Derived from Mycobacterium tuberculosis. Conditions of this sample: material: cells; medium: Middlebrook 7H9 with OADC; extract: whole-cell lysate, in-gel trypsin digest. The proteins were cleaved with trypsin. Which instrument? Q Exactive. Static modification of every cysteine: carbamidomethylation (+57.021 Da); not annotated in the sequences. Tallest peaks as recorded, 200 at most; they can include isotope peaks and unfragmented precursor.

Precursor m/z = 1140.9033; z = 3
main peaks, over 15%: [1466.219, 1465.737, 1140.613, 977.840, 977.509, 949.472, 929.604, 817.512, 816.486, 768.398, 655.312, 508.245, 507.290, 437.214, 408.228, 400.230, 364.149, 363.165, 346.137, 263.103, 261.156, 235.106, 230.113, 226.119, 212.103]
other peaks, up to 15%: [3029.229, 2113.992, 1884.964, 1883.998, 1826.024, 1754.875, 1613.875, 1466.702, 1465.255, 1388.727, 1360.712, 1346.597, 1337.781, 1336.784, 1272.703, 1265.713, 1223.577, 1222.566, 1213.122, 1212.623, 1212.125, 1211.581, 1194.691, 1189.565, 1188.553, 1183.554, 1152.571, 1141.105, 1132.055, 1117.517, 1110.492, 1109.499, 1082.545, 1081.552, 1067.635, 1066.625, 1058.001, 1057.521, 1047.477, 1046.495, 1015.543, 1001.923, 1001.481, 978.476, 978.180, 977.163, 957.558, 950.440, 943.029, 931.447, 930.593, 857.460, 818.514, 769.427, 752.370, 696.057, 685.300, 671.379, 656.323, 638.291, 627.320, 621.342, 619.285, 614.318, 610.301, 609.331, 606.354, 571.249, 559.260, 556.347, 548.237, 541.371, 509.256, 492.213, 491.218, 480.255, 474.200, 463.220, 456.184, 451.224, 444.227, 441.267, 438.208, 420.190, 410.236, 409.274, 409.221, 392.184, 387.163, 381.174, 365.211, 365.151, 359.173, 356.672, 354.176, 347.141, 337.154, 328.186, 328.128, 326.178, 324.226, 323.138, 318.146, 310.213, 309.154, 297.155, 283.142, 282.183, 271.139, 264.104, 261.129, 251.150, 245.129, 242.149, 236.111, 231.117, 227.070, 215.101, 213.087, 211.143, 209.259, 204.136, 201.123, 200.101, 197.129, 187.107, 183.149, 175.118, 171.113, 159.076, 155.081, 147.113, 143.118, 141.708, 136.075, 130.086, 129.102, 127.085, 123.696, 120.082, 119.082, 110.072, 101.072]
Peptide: DFTQPGGPQAFIYDAAQNYAAQHIPLVVFGGK
Match confidence: 90%
Modifications: none | Backbone bonds with an ion: 17 of 31 | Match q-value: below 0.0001 | Protein match: Aconitate hydratase A (acn, O53166) | Taxon: Mycobacterium tuberculosis | Neutral mass: 3419.688 Da
Fragment annotation:
Q immonium 101.072
H immonium 110.072
F immonium 120.082
PG-CO internal 127.085
y1-H2O 129.102
y1-NH3 130.086
Y immonium 136.075
y1 147.113
PG internal 155.081
IP-CO internal 183.149
y2-NH3 187.107
QA internal 200.101
y2 204.136
IP internal 211.143
PGG internal 212.103
QP internal 226.119
TQ internal 230.113
TQ internal M+1 231.117
a2 235.106
a2 M+1 236.111
HI internal 251.150
y3 261.156
b2 263.103
b2 M+1 264.104
AAQ internal 271.139
QPG internal 283.142
PQA internal 297.155
PGGP internal 309.154
PLV internal 310.213
IPL internal 324.226
b3-H2O 346.137
b3-H2O M+1 347.141
GPQA internal 354.176
b3 364.149
b3 M+1 365.151
y4 408.228
NYAA internal 420.190
PGGPQ internal 437.214
IYDA internal 463.220
b4-H2O 474.200
b4 492.213
y5 507.290
PLVVF internal 556.347
b5-H2O 571.249
y6 606.354
b7-H2O 685.300
y8 816.486
y10 1066.625
y10 M+1 1067.635
y20²⁺ 1081.552
y11 1194.691
y12 1265.713
y13 1336.784
y13 M+1 1337.781
y28²⁺ 1465.255
y15 1613.875
y18 1883.998